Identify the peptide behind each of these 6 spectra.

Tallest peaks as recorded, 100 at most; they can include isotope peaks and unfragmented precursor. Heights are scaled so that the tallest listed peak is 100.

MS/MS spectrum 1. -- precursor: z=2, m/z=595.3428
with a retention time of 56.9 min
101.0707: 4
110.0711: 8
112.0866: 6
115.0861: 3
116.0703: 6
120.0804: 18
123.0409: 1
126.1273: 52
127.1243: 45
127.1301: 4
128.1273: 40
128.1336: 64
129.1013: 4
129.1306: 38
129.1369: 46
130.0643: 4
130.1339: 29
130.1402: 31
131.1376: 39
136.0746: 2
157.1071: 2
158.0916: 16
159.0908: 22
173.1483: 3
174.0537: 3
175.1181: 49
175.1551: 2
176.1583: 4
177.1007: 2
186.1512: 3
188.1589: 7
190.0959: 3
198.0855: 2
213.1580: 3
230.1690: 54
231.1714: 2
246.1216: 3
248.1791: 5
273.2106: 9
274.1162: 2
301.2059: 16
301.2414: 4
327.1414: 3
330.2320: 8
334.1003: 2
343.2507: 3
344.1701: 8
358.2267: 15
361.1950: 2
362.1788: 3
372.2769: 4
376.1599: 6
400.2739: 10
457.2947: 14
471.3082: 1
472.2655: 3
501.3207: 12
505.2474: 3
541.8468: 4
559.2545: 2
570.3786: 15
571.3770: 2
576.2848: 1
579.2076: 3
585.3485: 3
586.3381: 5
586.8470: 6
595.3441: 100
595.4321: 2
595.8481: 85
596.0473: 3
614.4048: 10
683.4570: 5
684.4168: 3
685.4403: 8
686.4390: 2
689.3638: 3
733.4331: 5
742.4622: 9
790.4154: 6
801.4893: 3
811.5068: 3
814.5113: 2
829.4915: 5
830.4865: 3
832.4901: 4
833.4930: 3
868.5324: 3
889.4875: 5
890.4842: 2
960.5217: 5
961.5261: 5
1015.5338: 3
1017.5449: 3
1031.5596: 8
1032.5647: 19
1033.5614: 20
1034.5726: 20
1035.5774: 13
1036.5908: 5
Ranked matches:
- (+229.16)-AVTLAGSWR: very strong
Peak labels: 595.3441 prec²⁺, 595.8481 prec²⁺ M+1, 128.1336 reporter ion, 230.1690 intact tag, 126.1273 reporter ion, 175.1181 y1, 129.1369 reporter ion, 127.1243 reporter ion, 128.1273 reporter ion, 131.1376 reporter ion, 129.1306 reporter ion, 130.1402 reporter ion, 130.1339 reporter ion, 159.0908 imm(W), 301.2059 b1, 158.0916 y1-NH3, 501.3207 b3, 614.4048 b4, 400.2739 b2, 273.2106 a1, 742.4622 b6, 685.4403 b5, 344.1701 y2-NH3, 790.4154 y7, 112.0866 imm(R-NH3), 586.3381 prec-H2O²⁺, 829.4915 b7, 889.4875 y8, 372.2769 a2, 127.1301 reporter ion, 689.3638 y6, 505.2474 y4, 231.1714 intact tag M+1, 890.4842 y8 M+1, 157.1071 y1-H2O, 361.1950 y2, 559.2545 y5-NH3, 686.4390 b5 M+1, 576.2848 y5

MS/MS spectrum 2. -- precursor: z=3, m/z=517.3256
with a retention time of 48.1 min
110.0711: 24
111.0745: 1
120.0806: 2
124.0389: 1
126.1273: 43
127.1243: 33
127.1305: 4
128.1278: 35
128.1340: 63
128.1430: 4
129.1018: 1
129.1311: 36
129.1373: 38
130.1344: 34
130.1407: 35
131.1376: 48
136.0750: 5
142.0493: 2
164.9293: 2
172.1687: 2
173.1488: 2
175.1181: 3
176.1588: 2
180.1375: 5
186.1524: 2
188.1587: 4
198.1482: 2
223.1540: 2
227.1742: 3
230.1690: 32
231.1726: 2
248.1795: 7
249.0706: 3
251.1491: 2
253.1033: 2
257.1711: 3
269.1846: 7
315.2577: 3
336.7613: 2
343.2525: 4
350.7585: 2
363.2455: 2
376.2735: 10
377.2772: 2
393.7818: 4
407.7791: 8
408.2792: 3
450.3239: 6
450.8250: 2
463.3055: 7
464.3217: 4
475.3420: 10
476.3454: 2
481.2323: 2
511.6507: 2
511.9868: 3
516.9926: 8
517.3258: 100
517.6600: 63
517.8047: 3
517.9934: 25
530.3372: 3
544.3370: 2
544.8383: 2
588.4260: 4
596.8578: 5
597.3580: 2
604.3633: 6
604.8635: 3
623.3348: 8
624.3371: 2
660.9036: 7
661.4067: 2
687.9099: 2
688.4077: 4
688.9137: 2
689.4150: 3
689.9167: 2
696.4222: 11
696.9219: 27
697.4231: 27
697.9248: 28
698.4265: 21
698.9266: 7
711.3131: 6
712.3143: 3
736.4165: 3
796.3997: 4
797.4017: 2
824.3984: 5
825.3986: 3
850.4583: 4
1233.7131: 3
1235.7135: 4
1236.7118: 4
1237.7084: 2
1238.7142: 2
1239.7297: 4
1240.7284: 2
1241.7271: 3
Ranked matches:
- (+229.16)-LK(+229.16)NLC(+57.02)SK(+229.16): very strong
Peak labels: 517.3258 prec³⁺, 128.1340 reporter ion, 517.6600 prec³⁺ M+1, 131.1376 reporter ion, 126.1273 reporter ion, 129.1373 reporter ion, 129.1311 reporter ion, 130.1407 reporter ion, 128.1278 reporter ion, 130.1344 reporter ion, 127.1243 reporter ion, 230.1690 intact tag, 517.9934 prec³⁺ M+2, 376.2735 y1, 623.3348 y3, 407.7791 b3²⁺, 463.3055 y2, 604.3633 y6²⁺, 127.1305 reporter ion, 128.1430 reporter ion, 343.2525 b1, 464.3217 b4²⁺, 850.4583 y5, 408.2792 b3²⁺ M+1, 315.2577 a1, 604.8635 y6²⁺ M+1, 511.9868 prec-NH3³⁺ M+1, 736.4165 y4, 223.1540 y2-H2O²⁺, 544.3370 b5²⁺, 511.6507 prec-NH3³⁺, 231.1726 intact tag M+1, 377.2772 y1 M+1, 350.7585 b2²⁺, 544.8383 b5²⁺ M+1, 624.3371 y3 M+1

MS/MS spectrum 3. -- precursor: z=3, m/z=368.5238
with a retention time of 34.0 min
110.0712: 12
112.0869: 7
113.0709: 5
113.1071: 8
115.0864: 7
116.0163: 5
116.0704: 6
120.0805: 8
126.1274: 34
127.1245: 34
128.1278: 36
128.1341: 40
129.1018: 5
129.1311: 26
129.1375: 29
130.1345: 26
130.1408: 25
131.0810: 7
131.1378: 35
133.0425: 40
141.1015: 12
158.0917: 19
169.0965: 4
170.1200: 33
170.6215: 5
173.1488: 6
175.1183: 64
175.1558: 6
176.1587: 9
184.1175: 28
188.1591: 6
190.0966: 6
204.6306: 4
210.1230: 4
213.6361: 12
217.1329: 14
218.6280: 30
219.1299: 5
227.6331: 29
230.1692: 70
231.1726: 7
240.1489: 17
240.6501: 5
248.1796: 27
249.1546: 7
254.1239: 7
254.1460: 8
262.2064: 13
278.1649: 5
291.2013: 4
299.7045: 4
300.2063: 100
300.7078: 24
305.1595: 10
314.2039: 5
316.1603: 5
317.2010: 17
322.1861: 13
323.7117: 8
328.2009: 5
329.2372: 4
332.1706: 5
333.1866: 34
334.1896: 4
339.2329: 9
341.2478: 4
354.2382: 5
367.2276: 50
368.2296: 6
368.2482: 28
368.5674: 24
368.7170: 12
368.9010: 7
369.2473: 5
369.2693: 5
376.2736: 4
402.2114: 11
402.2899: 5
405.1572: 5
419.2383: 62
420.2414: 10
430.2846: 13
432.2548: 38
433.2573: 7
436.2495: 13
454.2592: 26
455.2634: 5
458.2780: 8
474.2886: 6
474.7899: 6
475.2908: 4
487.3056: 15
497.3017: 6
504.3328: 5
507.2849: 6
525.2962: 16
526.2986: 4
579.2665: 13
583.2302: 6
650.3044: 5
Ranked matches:
- (+229.16)-HSAC(+57.02)PFR: very strong
Peak labels: 230.1692 intact tag, 175.1183 y1, 419.2383 y3, 128.1341 reporter ion, 133.0425 imm(C(cam)), 128.1278 reporter ion, 131.1378 reporter ion, 126.1274 reporter ion, 127.1245 reporter ion, 218.6280 b2-H2O²⁺, 129.1375 reporter ion, 227.6331 b2²⁺, 184.1175 b1²⁺, 454.2592 b2, 130.1345 reporter ion, 129.1311 reporter ion, 130.1408 reporter ion, 158.0917 y1-NH3, 525.2962 b3, 579.2665 y4, 436.2495 b2-H2O, 322.1861 y2, 110.0712 imm(H), 402.2114 y3-NH3, 305.1595 y2-NH3, 420.2414 y3 M+1, 339.2329 a1, 254.1460 b3-H2O²⁺, 120.0805 imm(F), 112.0869 imm(R-NH3), 231.1726 intact tag M+1, 507.2849 b3-H2O, 497.3017 a3, 219.1299 b2-H2O²⁺ M+1, 650.3044 y5, 405.1572 int. C(+57.02)PF, 455.2634 b2 M+1, 526.2986 b3 M+1, 210.1230 y3²⁺

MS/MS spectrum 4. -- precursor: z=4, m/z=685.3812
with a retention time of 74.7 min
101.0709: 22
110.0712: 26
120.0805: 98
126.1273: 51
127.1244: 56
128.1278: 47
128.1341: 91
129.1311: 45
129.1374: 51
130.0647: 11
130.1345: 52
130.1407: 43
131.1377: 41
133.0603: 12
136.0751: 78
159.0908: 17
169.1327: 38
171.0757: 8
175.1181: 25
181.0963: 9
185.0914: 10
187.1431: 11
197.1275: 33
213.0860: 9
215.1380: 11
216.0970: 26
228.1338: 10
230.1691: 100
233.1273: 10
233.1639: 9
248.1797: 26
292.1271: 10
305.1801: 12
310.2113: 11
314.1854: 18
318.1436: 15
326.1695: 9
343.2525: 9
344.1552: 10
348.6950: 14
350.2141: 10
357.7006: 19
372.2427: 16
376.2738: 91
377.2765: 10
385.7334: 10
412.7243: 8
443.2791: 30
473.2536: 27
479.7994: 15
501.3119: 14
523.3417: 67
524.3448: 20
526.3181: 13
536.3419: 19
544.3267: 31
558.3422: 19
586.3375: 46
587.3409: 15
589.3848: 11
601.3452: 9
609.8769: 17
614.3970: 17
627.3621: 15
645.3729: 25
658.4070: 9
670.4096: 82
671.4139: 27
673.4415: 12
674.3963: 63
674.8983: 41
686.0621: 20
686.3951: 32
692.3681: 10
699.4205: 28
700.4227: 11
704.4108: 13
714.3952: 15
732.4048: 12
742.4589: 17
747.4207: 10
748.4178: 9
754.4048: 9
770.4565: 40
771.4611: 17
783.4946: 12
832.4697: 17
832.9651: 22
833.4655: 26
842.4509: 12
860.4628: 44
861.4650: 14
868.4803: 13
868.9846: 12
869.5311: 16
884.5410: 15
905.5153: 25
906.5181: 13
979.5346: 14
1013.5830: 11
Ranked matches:
- (+229.16)-ENIIAVATTNNLYIFQDK(+229.16)VN: very strong
Peak labels: 230.1691 intact tag, 120.0805 imm(F), 128.1341 reporter ion, 136.0751 imm(Y), 127.1244 reporter ion, 130.1345 reporter ion, 129.1374 reporter ion, 126.1273 reporter ion, 128.1278 reporter ion, 586.3375 b3, 129.1311 reporter ion, 130.1407 reporter ion, 131.1377 reporter ion, 770.4565 b5, 699.4205 b4, 473.2536 b2, 101.0709 imm(Q), 558.3422 a3, 771.4611 b5 M+1, 742.4589 a5, 832.4697 y5, 869.5311 b6, 587.3409 b3 M+1, 979.5346 y6, 704.4108 y4, 133.0603 y1, 589.3848 y3, 700.4227 b4 M+1, 748.4178 int. FQDK(+229.16), 601.3452 int. QDK(+229.16)

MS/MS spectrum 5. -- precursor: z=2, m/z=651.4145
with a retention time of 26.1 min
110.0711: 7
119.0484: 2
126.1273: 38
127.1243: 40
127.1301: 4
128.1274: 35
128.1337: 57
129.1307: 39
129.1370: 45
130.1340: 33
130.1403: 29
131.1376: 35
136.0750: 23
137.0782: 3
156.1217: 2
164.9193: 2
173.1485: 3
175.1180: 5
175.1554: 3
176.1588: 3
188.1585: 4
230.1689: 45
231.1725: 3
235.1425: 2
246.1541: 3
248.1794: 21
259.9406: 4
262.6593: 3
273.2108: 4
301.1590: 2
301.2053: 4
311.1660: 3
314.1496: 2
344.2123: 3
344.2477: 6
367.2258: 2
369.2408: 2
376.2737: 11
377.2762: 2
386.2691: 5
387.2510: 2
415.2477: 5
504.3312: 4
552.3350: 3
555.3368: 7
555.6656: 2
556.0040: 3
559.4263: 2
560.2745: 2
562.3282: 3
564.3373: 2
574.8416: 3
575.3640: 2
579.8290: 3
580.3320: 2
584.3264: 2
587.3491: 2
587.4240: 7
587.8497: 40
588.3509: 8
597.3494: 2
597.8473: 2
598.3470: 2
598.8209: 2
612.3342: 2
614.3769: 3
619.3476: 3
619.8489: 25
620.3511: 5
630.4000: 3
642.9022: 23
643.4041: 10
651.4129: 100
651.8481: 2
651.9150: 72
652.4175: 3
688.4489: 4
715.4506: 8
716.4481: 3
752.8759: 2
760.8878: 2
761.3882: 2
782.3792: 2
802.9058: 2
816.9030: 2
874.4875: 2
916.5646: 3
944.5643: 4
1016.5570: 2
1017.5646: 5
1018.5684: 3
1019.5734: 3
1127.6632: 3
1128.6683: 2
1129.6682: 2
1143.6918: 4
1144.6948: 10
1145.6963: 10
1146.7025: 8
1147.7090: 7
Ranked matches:
- (+229.16)-RVELAGAK(+229.16): strong
Peak labels: 651.4129 prec²⁺, 651.9150 prec²⁺ M+1, 128.1337 reporter ion, 230.1689 intact tag, 129.1370 reporter ion, 127.1243 reporter ion, 129.1307 reporter ion, 126.1273 reporter ion, 131.1376 reporter ion, 128.1274 reporter ion, 130.1340 reporter ion, 130.1403 reporter ion, 642.9022 prec-NH3²⁺, 376.2737 y1, 643.4041 prec-NH3²⁺ M+1, 386.2691 b1, 504.3312 y3, 127.1301 reporter ion, 688.4489 y5, 231.1725 intact tag M+1, 652.4175 prec²⁺ M+2, 916.5646 y7, 614.3769 b3, 377.2762 y1 M+1, 597.3494 b3-NH3, 575.3640 y4

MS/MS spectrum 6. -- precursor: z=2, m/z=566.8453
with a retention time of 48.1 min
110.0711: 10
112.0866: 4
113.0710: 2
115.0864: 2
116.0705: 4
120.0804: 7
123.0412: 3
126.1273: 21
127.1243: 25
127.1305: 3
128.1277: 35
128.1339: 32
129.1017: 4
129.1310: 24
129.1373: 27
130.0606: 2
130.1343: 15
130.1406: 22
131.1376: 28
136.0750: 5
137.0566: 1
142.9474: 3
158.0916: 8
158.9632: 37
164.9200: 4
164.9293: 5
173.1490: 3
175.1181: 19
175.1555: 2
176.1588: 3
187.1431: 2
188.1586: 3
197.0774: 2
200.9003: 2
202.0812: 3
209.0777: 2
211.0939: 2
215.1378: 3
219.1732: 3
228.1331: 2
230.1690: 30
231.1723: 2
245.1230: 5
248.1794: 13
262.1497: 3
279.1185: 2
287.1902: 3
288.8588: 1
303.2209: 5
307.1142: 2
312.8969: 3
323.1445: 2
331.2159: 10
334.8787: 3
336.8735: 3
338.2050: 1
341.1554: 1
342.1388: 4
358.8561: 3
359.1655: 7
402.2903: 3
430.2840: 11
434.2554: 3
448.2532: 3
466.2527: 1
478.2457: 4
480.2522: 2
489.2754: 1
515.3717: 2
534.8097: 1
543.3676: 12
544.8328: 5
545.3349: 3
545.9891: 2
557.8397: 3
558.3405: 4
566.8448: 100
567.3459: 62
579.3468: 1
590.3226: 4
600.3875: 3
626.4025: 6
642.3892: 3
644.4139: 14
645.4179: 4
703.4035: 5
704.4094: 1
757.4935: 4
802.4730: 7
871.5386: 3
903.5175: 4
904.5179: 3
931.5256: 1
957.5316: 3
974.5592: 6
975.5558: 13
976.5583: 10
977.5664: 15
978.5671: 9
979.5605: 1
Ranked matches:
- (+229.16)-TVLTLNSR: very strong
Peak labels: 566.8448 prec²⁺, 567.3459 prec²⁺ M+1, 128.1277 reporter ion, 128.1339 reporter ion, 230.1690 intact tag, 131.1376 reporter ion, 129.1373 reporter ion, 127.1243 reporter ion, 129.1310 reporter ion, 130.1406 reporter ion, 126.1273 reporter ion, 175.1181 y1, 130.1343 reporter ion, 644.4139 b4, 543.3676 b3, 430.2840 b2, 331.2159 b1, 158.0916 y1-NH3, 359.1655 y3-NH3, 802.4730 y7, 626.4025 b4-H2O, 245.1230 y2-NH3, 703.4035 y6, 303.2209 a1, 112.0866 imm(R-NH3), 757.4935 b5, 645.4179 b4 M+1, 590.3226 y5, 558.3405 prec-H2O²⁺ M+1, 557.8397 prec-H2O²⁺, 262.1497 y2, 871.5386 b6, 402.2903 a2, 127.1305 reporter ion, 515.3717 a3, 231.1723 intact tag M+1, 489.2754 y4, 704.4094 y6 M+1

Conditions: The sample was obtained from Mus musculus. Streptavidin pull-down of p110δ-AviTag or control from lysates; in-gel trypsin digestion; TMT10plex labelling; high-pH reversed-phase fractionation; nLC-MS/MS on Q Exactive Plus with HCD. Experimental condition: material: CD4+ T cell blasts; extract: streptavidin affinity purification; mixed: p110δ-AviTag vs control pull-down, unstimulated vs TCR-stimulated. Digestion: trypsin. Instrument: Q Exactive Plus; fragmentation: HCD.